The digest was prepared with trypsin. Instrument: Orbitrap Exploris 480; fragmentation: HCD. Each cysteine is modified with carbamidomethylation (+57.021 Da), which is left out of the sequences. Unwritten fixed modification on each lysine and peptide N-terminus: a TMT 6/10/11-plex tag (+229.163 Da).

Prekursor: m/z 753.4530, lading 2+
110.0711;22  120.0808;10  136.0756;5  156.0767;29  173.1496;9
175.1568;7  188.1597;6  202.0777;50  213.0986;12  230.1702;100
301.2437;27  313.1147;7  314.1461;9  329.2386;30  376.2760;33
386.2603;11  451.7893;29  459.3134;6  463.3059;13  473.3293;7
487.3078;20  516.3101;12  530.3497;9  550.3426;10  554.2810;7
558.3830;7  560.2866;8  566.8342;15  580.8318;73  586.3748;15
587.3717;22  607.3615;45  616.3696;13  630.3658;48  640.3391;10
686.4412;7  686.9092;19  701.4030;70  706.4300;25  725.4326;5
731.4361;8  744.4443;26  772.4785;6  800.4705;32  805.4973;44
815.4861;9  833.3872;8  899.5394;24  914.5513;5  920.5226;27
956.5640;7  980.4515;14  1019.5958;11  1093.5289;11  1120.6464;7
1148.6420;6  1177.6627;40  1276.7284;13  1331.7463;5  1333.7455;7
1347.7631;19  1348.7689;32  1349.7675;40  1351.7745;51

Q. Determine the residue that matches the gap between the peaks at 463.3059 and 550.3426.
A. Gap of 87.0367 observed, consistent with residue mass 87.0320 for serine (S).

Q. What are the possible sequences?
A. VGTVDVVGSSK, probability 99%

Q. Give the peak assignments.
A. intact tag = 230.1702, a1 = 301.2437, b1 = 329.2386, y1 = 376.2760, b2 = 386.2603, a3 = 459.3134, y2 = 463.3059, b3 = 487.3078, y3 = 550.3426, a4 = 558.3830, b4 = 586.3748, y4 = 607.3615, b5 = 701.4030, y5 = 706.4300, prec-18^2+ = 744.4443, a6 = 772.4785, b6 = 800.4705, y6 = 805.4973, b7 = 899.5394, y7 = 920.5226, b8 = 956.5640, y8 = 1019.5958, y9 = 1120.6464, y10 = 1177.6627

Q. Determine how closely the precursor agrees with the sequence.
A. Error +3.2 ppm vs. calculated m/z 753.4506.

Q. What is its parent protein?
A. Phosphoserine aminotransferase (serC, A0AAJ1R0B5, Chryseobacterium gambrini), residues 113 to 123.